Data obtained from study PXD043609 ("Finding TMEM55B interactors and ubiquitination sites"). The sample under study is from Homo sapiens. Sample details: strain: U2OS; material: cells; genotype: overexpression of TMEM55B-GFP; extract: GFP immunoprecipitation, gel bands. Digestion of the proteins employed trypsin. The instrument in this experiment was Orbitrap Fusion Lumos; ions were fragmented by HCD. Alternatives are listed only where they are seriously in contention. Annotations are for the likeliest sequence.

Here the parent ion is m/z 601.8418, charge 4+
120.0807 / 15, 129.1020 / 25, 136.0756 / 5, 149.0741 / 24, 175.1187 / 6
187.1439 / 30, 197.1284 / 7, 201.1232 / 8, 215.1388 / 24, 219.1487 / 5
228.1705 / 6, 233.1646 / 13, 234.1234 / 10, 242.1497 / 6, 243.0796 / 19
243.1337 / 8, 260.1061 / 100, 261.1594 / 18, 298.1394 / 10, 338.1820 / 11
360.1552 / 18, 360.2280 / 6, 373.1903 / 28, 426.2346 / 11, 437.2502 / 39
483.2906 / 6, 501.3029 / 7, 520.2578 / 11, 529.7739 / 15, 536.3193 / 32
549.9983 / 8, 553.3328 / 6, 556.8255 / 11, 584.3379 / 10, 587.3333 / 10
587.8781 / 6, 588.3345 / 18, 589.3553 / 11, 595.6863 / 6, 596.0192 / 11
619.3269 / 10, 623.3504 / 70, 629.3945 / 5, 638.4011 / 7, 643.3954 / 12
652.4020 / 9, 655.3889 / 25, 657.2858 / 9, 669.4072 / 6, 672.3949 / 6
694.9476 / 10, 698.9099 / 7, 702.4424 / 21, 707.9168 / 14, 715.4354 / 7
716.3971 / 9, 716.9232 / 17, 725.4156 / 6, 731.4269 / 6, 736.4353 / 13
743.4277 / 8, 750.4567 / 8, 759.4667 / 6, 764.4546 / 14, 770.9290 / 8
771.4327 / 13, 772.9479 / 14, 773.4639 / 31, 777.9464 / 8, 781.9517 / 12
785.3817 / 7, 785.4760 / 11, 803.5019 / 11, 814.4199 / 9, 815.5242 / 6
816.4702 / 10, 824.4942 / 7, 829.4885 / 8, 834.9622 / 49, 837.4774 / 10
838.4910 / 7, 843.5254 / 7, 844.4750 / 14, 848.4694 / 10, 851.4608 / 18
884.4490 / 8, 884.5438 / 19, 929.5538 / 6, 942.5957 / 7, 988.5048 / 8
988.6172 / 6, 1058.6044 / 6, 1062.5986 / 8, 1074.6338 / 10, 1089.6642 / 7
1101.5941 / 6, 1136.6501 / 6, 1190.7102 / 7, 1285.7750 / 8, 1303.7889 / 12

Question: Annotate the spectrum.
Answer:
y1 +R: 175.1187
y2 +Y: 338.1820
y3 +V: 437.2502
y4 +V: 536.3193
y5 +S: 623.3504
y6 +L: 736.4353
y7 +D: 851.4608
y7++: 426.2346
b6: 672.3949
b7 +I: 785.4760
b8 +V: 884.5438
b12++: 655.3889
b15++ +PFD: 834.9622
b5-H2O: 553.3328
internal PEA: 298.1394
internal PFD: 360.1552
internal PEAPFD: 657.2858
imm. F: 120.0807
imm. Y: 136.0756

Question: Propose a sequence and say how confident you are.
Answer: KIDLTTIVKPEAPFDLSVVYR (99%)

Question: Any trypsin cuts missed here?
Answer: The number of missed sites is 1: after K1.